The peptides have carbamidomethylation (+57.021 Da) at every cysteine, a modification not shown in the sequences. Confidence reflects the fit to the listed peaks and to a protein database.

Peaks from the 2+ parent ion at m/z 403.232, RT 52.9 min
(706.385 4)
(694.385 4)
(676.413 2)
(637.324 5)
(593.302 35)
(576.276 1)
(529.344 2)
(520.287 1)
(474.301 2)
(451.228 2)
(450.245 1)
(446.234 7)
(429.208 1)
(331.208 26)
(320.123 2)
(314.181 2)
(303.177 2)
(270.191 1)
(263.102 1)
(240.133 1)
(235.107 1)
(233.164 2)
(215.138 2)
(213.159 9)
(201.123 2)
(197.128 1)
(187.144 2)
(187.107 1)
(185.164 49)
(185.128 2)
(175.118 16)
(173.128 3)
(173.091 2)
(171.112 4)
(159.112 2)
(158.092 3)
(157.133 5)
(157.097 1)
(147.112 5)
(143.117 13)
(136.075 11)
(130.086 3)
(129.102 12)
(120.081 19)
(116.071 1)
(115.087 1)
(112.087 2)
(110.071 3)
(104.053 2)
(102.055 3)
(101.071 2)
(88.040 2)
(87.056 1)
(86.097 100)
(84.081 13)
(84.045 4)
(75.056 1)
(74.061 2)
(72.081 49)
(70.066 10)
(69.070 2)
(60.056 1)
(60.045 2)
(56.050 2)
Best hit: VIFDGVR
Confidence: fairly confident
Competing matches: none
Elemental formula: C37H60N10O10 | Theoretical neutral mass: 804.4494 Da | Matched intensity: 71% | Bonds covered: 5 of 6 | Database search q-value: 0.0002 | Precursor neutral mass: 804.449 Da | Order not fixed by the main ion series: G5-V6
Peaks accounted for:
(706.385 4) y6+
(694.385 4) ?
(676.413 2) ?
(637.324 5) ?
(593.302 35) y5+
(576.276 1) y5-NH3+
(529.344 2) ?
(520.287 1) ?
(474.301 2) ?
(451.228 2) ?
(450.245 1) ?
(446.234 7) y4+
(429.208 1) y4-NH3+
(331.208 26) y3+
(320.123 2) FDG internal
(314.181 2) y3-NH3+
(303.177 2) ?
(270.191 1) ?
(263.102 1) FD internal
(240.133 1) ?
(235.107 1) FD-CO internal
(233.164 2) ?
(215.138 2) ?
(213.159 9) b2+
(201.123 2) ?
(197.128 1) ?
(187.144 2) ?
(187.107 1) ?
(185.164 49) a2+
(185.128 2) ?
(175.118 16) y1+
(173.128 3) ?
(173.091 2) ?
(171.112 4) ?
(159.112 2) ?
(158.092 3) y1-NH3+
(157.133 5) ?
(157.097 1) GV internal
(147.112 5) ?
(143.117 13) ?
(136.075 11) ?
(130.086 3) ?
(129.102 12) GV-CO internal
(120.081 19) imm. F
(116.071 1) ?
(115.087 1) ?
(112.087 2) imm. R-NH3
(110.071 3) ?
(104.053 2) ?
(102.055 3) ?
(101.071 2) ?
(88.040 2) imm. D
(87.056 1) ?
(86.097 100) imm. L/I
(84.081 13) ?
(84.045 4) ?
(75.056 1) ?
(74.061 2) ?
(72.081 49) imm. V
(70.066 10) ?
(69.070 2) ?
(60.056 1) ?
(60.045 2) ?
(56.050 2) ?

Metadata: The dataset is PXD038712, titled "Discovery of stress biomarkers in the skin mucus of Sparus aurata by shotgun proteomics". Sample: Sparus aurata. Enzymatic digestion was performed using trypsin. Spectra from Q Exactive.